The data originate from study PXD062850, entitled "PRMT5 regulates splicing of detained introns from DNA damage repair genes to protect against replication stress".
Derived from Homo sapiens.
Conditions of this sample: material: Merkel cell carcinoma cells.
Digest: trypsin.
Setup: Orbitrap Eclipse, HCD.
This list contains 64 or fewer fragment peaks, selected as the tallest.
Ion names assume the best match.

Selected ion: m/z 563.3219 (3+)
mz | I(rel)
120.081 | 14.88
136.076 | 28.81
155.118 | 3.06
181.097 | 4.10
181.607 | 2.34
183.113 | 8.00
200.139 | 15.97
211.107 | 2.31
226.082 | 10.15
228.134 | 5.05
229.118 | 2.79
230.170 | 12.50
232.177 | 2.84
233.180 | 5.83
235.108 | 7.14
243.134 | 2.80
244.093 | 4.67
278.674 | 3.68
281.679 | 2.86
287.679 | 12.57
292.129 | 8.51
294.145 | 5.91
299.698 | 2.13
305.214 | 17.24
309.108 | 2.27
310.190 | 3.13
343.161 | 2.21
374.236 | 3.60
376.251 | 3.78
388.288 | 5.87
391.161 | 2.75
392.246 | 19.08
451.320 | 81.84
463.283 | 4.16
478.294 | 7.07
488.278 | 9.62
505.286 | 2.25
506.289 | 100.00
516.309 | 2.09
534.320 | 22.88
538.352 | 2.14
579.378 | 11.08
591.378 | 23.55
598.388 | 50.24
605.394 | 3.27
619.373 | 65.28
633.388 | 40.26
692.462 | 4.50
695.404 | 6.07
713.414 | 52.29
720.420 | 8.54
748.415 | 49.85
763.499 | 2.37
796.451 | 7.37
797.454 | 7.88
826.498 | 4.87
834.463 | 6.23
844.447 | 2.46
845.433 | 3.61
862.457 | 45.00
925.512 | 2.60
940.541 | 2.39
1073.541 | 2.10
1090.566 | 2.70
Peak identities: 451.320 is y1, 598.388 is y2, 299.698 is y2²⁺, 713.414 is y3, 826.498 is y4, 940.541 is y5, 392.246 is b1, 506.289 is b2, 619.373 is b3, 748.415 is b4, 862.457 is b5, 1090.566 is b7, 695.404 is y3-H2O, 488.278 is b2-H2O, 844.447 is b5-H2O, 845.433 is b5-NH3, 1073.541 is b7-NH3, 478.294 is a2, 591.378 is a3, 720.420 is a4, 834.463 is a5, 200.139 is int. NL-CO, 226.082 is int. EN-H2O, 228.134 is int. NL, 229.118 is int. ID, 243.134 is int. LE, 244.093 is int. EN, 343.161 is int. NID, 120.081 is imm F, 305.214 is intact tag
Best hit: [+304.2071]-SNLENIDFK[+304.2071], 99%
Mods: a TMTpro tag on the N-terminus and a TMTpro tag on K9 | Elemental formula: C63[13C]14H124N14[15N]4O23 | Theoretical neutral mass: 1686.9438 Da | Error: +0.1 ppm | Explained intensity: 72% | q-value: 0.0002 | Order not shown by the fragments: none